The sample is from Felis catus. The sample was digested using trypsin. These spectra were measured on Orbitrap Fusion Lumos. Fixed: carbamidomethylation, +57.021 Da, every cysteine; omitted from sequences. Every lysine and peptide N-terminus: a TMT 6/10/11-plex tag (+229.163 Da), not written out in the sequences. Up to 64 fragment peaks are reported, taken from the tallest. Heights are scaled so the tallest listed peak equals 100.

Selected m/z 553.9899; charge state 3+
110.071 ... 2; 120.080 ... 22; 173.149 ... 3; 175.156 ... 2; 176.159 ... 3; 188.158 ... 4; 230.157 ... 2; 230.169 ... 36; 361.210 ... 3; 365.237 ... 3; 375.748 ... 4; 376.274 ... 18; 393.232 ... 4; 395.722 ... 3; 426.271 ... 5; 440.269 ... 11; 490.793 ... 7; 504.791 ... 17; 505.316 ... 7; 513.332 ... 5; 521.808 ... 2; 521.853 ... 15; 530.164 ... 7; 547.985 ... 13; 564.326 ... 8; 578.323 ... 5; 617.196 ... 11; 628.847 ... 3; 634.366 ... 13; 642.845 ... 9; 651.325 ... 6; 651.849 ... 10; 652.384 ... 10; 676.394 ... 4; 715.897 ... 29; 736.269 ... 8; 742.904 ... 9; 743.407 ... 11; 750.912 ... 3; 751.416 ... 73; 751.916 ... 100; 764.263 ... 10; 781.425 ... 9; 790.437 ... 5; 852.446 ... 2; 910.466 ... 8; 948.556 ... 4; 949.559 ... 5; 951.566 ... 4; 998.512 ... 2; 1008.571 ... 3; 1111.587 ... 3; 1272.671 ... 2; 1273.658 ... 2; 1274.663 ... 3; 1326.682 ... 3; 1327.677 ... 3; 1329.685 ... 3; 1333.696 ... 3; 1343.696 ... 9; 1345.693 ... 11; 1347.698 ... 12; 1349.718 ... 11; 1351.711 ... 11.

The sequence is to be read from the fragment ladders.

With m/z 553.9899 and charge 3+, the precursor has a neutral mass of 1658.948 Da.

Stepping through the y ions from the C-terminus, beginning from water plus a proton (19.018):
y1 376.274: +357.256 = K(+229.16)
y2 505.316: +129.042 = E
y3 652.384: +147.068 = F
y4 781.425: +129.041 = E
y5 910.466: +129.041 = E
Final y -> MH+: 749.49 = a gap that fits K(+229.16) + Y, after taking off the terminal +229.16 (order open)

b series from the N-terminal end, starting value H+ (1.007):
b1 393.232: +392.225 = Y with the terminal +229.16
b ion 1008.571: +615.339 = an unread stretch
The whole peptide (MH+ - H2O) lies 633.37 above the last b ion, matching an unread stretch

b 393.232 plus y 910.466 differs from the neutral mass plus two protons by 357.26 = K(+229.16)

Sequence matched: YKEEFEK (theoretical mass 1658.949 Da).

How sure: 0.99
Interpreted peaks: 120.080: immonium F | 230.169: cleaved tag | 365.237: a1 | 375.748: b2++ | 376.274: y1 | 393.232: b1 | 440.269: b3++ | 504.791: b4++ | 505.316: y2 | 547.985: p-H2O+++ | 578.323: b5++ | 634.366: y6++ | 642.845: b6++ | 652.384: y3 | 781.425: y4 | 910.466: y5 | 1008.571: b4